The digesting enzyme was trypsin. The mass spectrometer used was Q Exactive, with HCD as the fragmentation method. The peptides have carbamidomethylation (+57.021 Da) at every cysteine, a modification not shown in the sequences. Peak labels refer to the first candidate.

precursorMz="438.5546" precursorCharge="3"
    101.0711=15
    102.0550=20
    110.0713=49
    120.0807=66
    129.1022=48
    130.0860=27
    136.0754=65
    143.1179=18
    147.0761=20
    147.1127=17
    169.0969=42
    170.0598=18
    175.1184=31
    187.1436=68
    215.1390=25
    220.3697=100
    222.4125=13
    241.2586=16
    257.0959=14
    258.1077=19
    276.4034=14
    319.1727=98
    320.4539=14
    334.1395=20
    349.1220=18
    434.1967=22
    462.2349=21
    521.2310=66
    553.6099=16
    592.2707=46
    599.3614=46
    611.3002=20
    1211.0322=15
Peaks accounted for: 102.0550 [imm. E] | 120.0807 [imm. F] | 175.1184 [y1] | 319.1727 [y3] | 334.1395 [internal-EGF] | 434.1967 [y4] | 462.2349 [b4] | 521.2310 [y5] | 592.2707 [y6]
Putative peptide: FKEGFIASDGSR
Probability: 99%
Could also be: none found
Monoisotopic mass: 1312.6412 Da | Mass error: +0.6 ppm | Bond coverage: 6 of 11 | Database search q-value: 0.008 | Measured neutral mass: 1312.642 Da | Order not shown by the fragments: F1-G4, F5-I6, G10-S11